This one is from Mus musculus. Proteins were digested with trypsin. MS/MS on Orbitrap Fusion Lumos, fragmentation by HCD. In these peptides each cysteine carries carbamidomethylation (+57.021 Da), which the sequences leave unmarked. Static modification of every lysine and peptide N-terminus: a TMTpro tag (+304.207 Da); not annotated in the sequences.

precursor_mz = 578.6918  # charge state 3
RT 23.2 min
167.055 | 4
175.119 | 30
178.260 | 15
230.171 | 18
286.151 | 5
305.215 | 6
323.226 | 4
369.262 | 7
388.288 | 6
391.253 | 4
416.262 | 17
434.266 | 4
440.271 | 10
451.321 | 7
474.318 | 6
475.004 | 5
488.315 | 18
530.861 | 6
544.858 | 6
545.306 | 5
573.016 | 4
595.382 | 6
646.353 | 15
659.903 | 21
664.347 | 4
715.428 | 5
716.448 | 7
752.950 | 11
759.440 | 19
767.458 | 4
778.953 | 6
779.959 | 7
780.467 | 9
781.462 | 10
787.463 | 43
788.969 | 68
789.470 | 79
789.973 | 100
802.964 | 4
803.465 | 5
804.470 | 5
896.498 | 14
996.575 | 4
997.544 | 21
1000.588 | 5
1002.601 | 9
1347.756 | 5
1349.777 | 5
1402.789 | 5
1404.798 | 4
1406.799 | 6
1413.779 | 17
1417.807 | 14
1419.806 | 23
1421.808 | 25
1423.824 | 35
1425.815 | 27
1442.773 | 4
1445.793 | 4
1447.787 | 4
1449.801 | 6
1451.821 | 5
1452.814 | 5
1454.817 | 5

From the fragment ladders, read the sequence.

The precursor at m/z 578.6918, charge 3+, has a neutral mass of 1733.054 Da.

y series, read from the C-terminus, starting from water plus a proton (19.018):
y1 175.119: +156.101 = R
y3 416.262: +241.143 = a gap that could be L/I + Q
y4 545.306: +129.044 = E
y5 646.353: +101.047 = T
y6 759.440: +113.087 = L/I
y7 896.498: +137.058 = H
y8 997.544: +101.046 = T
Final y -> MH+: 736.52 = K(+304.21) with the terminal +304.21

Partial sequence: KTHLTE{241.143}R. L = Leu or Ile.

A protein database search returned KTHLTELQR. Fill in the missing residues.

- LQ: calculated 241.143, observed 241.143
Its calculated mass is 1733.044 Da, and the precursor gives 1733.054.

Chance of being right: 99%
Annotation: 175.119 y1 | 416.262 y3 | 545.306 y4 | 646.353 y5 | 759.440 y6 | 896.498 y7 | 997.544 y8 | 369.262 b1²⁺ | 488.315 b3²⁺ | 544.858 b4²⁺ | 595.382 b5²⁺ | 659.903 b6²⁺ | 716.448 b7²⁺ | 286.151 y2-NH3 | 573.016 prec-NH3³⁺ | 305.215 tag ion